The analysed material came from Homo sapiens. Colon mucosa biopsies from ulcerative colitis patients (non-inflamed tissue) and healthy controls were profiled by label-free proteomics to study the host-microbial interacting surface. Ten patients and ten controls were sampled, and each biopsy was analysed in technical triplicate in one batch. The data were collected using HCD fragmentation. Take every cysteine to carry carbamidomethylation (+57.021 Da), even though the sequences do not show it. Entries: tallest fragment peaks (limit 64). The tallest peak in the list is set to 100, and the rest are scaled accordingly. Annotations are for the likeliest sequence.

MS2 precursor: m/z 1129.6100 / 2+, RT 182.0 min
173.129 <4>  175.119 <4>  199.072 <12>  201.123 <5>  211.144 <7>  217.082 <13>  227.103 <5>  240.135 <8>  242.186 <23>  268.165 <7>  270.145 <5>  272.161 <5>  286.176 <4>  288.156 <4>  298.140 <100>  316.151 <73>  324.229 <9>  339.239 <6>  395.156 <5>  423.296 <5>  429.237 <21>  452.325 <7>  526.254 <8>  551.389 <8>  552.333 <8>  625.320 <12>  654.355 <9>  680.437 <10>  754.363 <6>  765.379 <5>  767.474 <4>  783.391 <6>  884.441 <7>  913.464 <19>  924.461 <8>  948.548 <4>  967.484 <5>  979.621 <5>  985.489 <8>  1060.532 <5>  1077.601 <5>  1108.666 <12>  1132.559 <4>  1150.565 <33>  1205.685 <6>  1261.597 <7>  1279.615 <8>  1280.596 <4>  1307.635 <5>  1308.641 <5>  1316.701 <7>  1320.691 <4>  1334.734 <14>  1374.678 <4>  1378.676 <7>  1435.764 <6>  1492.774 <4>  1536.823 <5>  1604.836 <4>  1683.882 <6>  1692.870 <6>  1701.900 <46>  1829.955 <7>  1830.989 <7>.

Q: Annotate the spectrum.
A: 173.129 (internal-TV-CO), 199.072 (b2-H2O), 201.123 (internal-TV), 211.144 (internal-PL), 217.082 (b2), 227.103 (internal-EP), 242.186 (internal-IK), 288.156 (a3), 298.140 (b3-H2O), 316.151 (b3), 324.229 (internal-PLL), 339.239 (internal-IKP), 423.296 (internal-PLLV), 429.237 (b4), 452.325 (internal-IKPL), 526.254 (internal-PEGLE), 625.320 (y5), 754.363 (y6), 767.474 (b7), 924.461 (y8), 979.621 (b9), 1108.666 (b10), 1132.559 (y10-H2O), 1150.565 (y10), 1261.597 (y11-H2O), 1279.615 (y11), 1378.676 (y12), 1604.836 (y14), 1683.882 (y15-H2O), 1701.900 (y15)

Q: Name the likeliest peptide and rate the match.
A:
  DTVIKPLLVEPEGLEKETTF: very high

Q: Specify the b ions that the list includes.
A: b2, b3, b4, b7, b9 and b10.

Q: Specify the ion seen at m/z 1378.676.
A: The identity of the m/z 1378.676 peak is y12: the last 12 residues (VEPEGLEKETTF), charge 1+.

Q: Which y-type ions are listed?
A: y5, y6, y8, y10, y11, y12, y14 and y15.